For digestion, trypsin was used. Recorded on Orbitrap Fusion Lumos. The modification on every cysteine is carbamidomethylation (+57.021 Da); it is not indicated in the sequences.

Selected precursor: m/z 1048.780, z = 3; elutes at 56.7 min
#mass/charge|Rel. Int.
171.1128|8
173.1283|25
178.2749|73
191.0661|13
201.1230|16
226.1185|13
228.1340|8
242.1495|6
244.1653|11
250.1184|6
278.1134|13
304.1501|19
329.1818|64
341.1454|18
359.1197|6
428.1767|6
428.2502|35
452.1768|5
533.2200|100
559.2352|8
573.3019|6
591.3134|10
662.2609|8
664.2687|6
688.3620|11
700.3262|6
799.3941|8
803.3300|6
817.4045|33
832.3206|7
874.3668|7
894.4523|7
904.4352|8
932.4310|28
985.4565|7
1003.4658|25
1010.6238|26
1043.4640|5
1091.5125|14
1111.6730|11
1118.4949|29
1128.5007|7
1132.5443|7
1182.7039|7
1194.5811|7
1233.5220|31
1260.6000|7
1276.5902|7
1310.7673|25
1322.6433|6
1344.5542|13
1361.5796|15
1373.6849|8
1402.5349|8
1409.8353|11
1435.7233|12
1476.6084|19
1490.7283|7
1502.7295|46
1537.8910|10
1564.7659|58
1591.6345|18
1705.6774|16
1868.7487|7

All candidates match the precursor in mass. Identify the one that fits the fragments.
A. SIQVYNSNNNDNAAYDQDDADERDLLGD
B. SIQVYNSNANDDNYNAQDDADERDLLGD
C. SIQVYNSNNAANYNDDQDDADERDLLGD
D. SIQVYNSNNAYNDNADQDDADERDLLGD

Candidate C, SIQVYNSNNAANYNDDQDDADERDLLGD.

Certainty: very strong, 99%
Assigned peaks:
329.1818	b3
428.2502	b4
817.4045	y7
1233.5220	y11
1118.4949	y10
932.4310	y8
173.1283	a2
1003.4658	y9
304.1501	y3
1476.6084	y13
1591.6345	y14
1705.6774	y15
201.1230	b2
1361.5796	y12
1091.5125	b10
191.0661	y2
1344.5542	y12-NH3
278.1134	int. YN
688.3620	y6
591.3134	b5
799.3941	y7-H2O
228.1340	int. QV
171.1128	int. LG
1868.7487	y16
985.4565	y9-H2O
1276.5902	b12
359.1197	int. DDQ
250.1184	int. YN-CO
573.3019	b5-H2O
242.1495	int. IQ